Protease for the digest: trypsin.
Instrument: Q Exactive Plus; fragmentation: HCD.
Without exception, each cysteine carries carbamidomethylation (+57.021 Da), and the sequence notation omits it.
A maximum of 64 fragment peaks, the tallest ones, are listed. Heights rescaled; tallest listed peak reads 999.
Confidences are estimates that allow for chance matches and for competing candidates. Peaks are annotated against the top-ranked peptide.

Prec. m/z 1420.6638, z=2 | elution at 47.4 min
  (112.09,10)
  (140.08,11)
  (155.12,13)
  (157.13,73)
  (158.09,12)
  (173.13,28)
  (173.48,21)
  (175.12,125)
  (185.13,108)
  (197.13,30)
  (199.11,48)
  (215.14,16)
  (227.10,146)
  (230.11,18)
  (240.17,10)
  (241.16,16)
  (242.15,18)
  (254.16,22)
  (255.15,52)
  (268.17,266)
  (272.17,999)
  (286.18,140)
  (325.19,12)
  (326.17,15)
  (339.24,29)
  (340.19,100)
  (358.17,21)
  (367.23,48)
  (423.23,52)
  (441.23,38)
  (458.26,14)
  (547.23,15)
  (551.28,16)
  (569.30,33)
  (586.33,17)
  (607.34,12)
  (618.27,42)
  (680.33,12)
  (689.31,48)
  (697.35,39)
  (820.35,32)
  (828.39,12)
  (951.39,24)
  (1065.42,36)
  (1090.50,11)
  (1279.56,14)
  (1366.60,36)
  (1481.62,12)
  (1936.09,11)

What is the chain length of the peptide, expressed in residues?
The peptide has 24 residues.

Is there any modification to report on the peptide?
Yes, it has hydroxyisobutyrylation on K15.

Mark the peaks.
112.09 imm. R-NH3; 157.13 a2; 158.09 y1-NH3; 175.12 y1; 185.13 b2; 197.13 internal VP; 199.11 internal PE-CO; 215.14 internal LT; 227.10 internal PE; 230.11 internal TQ; 254.16 y2-H2O; 255.15 y2-NH3; 268.17 b3-H2O; 272.17 y2; 286.18 b3; 326.17 internal VPE; 340.19 internal PEL; 358.17 internal TQQ; 367.23 b4-H2O; 441.23 internal PELT; 547.23 y4; 569.30 internal PELTQ; 618.27 y5; 689.31 y6; 697.35 internal PELTQQ; 820.35 y7; 951.39 y8; 1065.42 y9; 1279.56 y10; 1366.60 y11; 1481.62 y12

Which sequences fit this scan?
ALTVPELTQQMFDSK(hib)NMMAACDPR (90%)

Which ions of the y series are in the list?
y1, y2, y4, y5, y6, y7, y8, y9, y10, y11 and y12.

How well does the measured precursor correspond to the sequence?
The calculated m/z is 1420.6579, so the error is +4.1 ppm.

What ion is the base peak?
m/z 272.17 is assigned as y2, that is, the last 2 residues (PR), charge 1+.